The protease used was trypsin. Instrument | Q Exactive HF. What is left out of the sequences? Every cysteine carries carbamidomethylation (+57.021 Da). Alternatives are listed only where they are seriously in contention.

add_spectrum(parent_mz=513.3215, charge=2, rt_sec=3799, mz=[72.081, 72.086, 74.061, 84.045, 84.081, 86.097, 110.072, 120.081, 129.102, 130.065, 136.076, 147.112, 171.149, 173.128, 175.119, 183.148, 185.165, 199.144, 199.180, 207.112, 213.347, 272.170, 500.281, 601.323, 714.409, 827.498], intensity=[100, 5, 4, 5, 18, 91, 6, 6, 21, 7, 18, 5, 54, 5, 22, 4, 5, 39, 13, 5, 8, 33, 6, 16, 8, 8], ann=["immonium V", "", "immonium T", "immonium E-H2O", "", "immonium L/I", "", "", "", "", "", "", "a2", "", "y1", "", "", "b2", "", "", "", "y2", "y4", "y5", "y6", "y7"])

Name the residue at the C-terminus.
That is arginine (R).

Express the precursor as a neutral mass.
Using (m/z − 1.00728) × 2, the mass is 1024.628 Da.

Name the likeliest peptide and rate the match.
VVLLTVEPR
Probability: 99%